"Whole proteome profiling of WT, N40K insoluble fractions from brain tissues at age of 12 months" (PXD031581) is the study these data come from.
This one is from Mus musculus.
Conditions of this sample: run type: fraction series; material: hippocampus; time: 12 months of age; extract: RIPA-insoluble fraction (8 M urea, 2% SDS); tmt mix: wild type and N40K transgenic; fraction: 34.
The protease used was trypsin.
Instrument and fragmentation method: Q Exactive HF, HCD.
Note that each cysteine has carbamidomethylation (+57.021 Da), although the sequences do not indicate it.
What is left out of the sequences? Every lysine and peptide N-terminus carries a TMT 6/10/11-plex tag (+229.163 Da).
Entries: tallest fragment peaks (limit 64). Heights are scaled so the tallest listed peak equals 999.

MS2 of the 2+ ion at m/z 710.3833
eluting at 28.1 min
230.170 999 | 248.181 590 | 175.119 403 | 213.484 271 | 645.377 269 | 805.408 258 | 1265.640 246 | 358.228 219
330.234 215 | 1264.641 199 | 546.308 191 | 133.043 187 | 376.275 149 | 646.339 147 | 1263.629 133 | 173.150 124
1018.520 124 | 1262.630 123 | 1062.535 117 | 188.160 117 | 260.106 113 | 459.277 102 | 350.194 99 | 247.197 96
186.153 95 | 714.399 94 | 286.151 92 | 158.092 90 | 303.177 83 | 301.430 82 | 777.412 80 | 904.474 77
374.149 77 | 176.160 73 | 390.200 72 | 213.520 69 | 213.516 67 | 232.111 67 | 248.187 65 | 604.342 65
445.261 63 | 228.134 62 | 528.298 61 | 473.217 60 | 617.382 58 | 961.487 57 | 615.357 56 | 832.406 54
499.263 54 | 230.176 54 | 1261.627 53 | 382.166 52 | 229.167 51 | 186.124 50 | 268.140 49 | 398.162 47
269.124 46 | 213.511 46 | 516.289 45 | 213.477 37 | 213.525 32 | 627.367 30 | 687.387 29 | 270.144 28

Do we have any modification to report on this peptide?
No modification to report.

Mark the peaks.
y1 (175.119), y2 (303.177), y4 (516.289), y5 (615.357), y8 (961.487), y9 (1062.535), b1 (358.228), b2 (459.277), b3 (546.308), b4 (645.377), b5 (805.408), b6 (904.474), b7 (1018.520), y1-NH3 (158.092), y2-NH3 (286.151), y4-NH3 (499.263), b3-H2O (528.298), b4-H2O (627.367), a1 (330.234), a4 (617.382), a5 (777.412), int. CVN (374.149), int. VCVN (473.217), imm C(cam) (133.043), intact tag (230.170)

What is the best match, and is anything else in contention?
QTSVCVNVQR [99%]

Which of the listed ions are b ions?
b1, b2, b3, b4, b5, b6 and b7.

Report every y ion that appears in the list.
y1, y2, y4, y5, y8 and y9.

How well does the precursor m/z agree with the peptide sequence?
The computed m/z is 710.3824; the error is therefore +1.2 ppm.

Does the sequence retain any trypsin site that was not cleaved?
The peptide contains none.